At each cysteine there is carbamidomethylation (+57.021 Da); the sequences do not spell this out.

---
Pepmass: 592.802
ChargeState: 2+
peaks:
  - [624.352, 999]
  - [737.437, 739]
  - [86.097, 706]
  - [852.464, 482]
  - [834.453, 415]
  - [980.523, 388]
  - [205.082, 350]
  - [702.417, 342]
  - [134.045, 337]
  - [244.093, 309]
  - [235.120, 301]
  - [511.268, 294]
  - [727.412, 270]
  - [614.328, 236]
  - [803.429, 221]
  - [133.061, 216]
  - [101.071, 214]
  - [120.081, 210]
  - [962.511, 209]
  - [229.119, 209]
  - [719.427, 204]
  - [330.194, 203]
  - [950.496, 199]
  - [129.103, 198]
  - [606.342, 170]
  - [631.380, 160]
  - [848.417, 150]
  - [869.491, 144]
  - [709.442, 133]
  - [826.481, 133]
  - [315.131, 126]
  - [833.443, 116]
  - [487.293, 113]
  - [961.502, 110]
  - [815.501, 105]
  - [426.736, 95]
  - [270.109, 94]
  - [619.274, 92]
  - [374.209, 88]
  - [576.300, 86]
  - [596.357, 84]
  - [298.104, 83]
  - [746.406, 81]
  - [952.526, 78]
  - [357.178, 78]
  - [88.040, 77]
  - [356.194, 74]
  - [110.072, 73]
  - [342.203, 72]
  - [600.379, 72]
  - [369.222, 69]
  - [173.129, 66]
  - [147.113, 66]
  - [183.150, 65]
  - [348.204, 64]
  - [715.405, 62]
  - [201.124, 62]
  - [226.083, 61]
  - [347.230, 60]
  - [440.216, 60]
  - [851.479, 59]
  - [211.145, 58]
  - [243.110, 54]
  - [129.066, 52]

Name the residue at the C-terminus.
Aspartate (D).

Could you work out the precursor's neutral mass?
1183.589 Da, from (m/z − 1.00728) × 2.

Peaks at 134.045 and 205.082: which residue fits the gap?
A residue mass of 71.037, that of alanine (A), matches the observed gap of 71.037.

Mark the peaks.
| m/z | ion |
|---|---|
| 134.045 | y1 |
| 205.082 | y2 |
| 235.120 | b2 |
| 348.204 | b3 |
| 511.268 | b4 |
| 624.352 | b5 |
| 737.437 | b6 |
| 369.222 | b6^2 |
| 852.464 | b7 |
| 426.736 | b7^2 |
| 980.523 | b8 |
| 315.131 | y3-18 |
| 330.194 | b3-18 |
| 606.342 | b5-18 |
| 719.427 | b6-18 |
| 834.453 | b7-18 |
| 962.511 | b8-18 |
| 596.357 | a5 |
| 709.442 | a6 |
| 952.526 | a8 |
| 183.150 | internal PL-28 |
| 201.124 | internal LN[Deamidated]-28 |
| 211.145 | internal PL |
| 229.119 | internal LN[Deamidated] |
| 244.093 | internal N[Deamidated]Q |
| 342.203 | internal LLN[Deamidated] |
| 357.178 | internal LN[Deamidated]Q |
| 374.209 | internal PLY |
| 487.293 | internal PLYL |
| 600.379 | internal PLYLL |
| 715.405 | internal PLYLLN[Deamidated] |
| 86.097 | imm. L/I |
| 88.040 | imm. D |
| 101.071 | imm. Q |
| 110.072 | imm. H |

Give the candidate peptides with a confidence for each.
HPLYLLN[Deamidated]QAD (confidence 99%)

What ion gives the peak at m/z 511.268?
Ion: b4. m/z: 511.268. Corresponds to the first 4 residues (HPLY), charge 1+.

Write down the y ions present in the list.
y1 and y2.

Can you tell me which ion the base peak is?
m/z 624.352 is assigned as b5, that is, the first 5 residues (HPLYL), charge 1+.